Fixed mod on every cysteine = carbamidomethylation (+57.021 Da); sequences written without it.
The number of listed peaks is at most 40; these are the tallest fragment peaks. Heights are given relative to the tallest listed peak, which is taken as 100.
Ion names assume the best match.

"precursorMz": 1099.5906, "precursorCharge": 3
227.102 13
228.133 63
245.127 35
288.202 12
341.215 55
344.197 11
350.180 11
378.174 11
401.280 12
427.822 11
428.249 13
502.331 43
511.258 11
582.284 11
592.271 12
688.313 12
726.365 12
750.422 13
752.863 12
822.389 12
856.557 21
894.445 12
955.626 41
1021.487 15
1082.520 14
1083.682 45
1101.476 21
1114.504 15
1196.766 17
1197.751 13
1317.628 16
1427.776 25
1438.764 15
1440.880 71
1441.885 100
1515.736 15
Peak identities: 227.102 [internal PE], 228.133 [b2], 245.127 [internal PF], 288.202 [y2], 341.215 [b3], 401.280 [y3], 428.249 [b4], 502.331 [y4], 592.271 [internal PEHDI], 856.557 [y7], 955.626 [y8], 1083.682 [y9], 1196.766 [y10], 1440.880 [y12], 1441.885 [y12 isotope]
Top candidate: NLLSTGYSPEHDIGGISDPFLQVQLLTLLR
Match probability: 0.90
Other contenders: none
Modifications: none
Theoretical neutral mass: 3295.7452 Da
Error: +1.4 ppm
Intensity explained: 66%
Bond coverage: 11 of 29
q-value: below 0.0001
Protein: GAE domain-containing protein (PHATR_13511, B5Y3G8)
Location: 239-268
Organism: Phaeodactylum tricornutum
Observed mass: 3295.750 Da

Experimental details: Sample source (organism): Phaeodactylum tricornutum. Recorded for this sample: material: cells. Enzymatic digestion was performed using trypsin. Acquisition instrument: Q Exactive Plus.